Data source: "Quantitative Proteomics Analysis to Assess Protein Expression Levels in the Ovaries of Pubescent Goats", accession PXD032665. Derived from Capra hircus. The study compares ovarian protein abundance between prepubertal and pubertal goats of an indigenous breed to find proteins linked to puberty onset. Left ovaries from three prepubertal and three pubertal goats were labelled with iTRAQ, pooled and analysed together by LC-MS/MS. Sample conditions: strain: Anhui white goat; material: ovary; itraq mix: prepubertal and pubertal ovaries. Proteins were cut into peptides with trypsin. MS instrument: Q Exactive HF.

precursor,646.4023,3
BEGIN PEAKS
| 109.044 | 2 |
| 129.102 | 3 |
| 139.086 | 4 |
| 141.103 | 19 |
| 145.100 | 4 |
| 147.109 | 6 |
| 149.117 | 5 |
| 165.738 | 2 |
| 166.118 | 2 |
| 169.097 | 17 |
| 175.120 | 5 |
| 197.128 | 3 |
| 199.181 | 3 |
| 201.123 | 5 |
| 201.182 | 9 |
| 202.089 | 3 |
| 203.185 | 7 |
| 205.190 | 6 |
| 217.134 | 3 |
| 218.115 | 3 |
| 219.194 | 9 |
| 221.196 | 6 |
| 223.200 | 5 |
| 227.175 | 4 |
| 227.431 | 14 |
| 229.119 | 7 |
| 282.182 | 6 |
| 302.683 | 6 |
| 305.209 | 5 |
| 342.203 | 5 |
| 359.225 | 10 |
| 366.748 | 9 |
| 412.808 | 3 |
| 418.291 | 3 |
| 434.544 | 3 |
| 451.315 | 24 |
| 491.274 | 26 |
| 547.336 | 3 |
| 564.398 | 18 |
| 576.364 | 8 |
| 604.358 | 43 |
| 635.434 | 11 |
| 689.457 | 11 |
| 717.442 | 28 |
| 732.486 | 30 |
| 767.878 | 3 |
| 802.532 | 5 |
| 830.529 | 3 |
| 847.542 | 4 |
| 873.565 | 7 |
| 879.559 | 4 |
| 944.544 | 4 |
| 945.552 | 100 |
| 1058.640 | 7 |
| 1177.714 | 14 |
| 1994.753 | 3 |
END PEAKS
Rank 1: (itraq8)-E(cam)ILLDIFPALK(itraq8)
Posterior probability: 0.90
Mods: an iTRAQ 8-plex tag on the N-terminus, carbamidomethylation on E1 and an iTRAQ 8-plex tag on K11
Molecular formula: C78[13C]14H153N19[15N]2O23
Explained intensity: 71%
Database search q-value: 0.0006
Protein's organism: Capra hircus
Neutral mass: 1936.185 Da
Peaks accounted for: int(PA-CO) (141.103), int(PA) (169.097), int(IL-CO) (199.181), int(LD-CO) (201.123), int(IL) (227.175), int(LD) (229.119), int(PAL) (282.182), tag ion (305.209), int(LLD) (342.203), y4++ (366.748), y1 (451.315), b1 (491.274), y2 (564.398), a2 (576.364), b2 (604.358), y3 (635.434), a3 (689.457), b3 (717.442), y4 (732.486), a4 (802.532), b4 (830.529), y5 (879.559), b5 (945.552), b6 (1058.640)